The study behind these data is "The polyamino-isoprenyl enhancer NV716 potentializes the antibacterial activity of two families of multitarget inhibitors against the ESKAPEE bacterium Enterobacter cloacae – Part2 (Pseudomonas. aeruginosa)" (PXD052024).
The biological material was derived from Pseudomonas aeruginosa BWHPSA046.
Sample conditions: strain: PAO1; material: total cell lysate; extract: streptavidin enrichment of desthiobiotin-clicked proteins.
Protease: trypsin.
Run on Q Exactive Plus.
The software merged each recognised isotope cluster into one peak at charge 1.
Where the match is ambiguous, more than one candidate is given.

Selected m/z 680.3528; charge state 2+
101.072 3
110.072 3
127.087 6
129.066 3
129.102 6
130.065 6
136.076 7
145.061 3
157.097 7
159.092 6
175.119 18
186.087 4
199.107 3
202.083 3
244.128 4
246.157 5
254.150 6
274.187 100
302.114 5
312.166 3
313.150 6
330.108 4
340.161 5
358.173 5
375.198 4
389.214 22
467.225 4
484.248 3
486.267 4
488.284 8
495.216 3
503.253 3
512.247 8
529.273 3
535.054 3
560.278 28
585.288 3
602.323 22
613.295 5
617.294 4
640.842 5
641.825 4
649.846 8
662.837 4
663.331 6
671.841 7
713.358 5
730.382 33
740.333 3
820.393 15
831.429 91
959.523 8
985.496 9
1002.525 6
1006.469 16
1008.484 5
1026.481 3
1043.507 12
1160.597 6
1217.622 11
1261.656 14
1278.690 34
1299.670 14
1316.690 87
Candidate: VGSNK[Carbamyl]TQNVDVR - very likely, 90%
Calculated monoisotopic mass: 1358.6902 Da | Precursor error: +0.6 ppm | Bonds covered: 10 of 11 | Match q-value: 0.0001 | Taxon: Pseudomonas aeruginosa | Precursor neutral mass: 1358.691 Da
Peak identities: immonium Q 101.072 | a(2) 129.102 | int GS 145.061 | b(2) 157.097 | y(1) 175.119 | int SN 202.083 | b(3) 244.128 | y(2) 274.187 | b(4)-H2O 340.161 | b(4) 358.173 | y(3) 389.214 | y(4) 488.284 | b(5)-NH3 512.247 | b(5) 529.273 | y(5) 602.323 | b(6)-NH3 613.295 | precursor-NH3++ 671.841 | y(6)-NH3 713.358 | y(6) 730.382 | y(7) 831.429 | y(8)-NH3 985.496 | y(8) 1002.525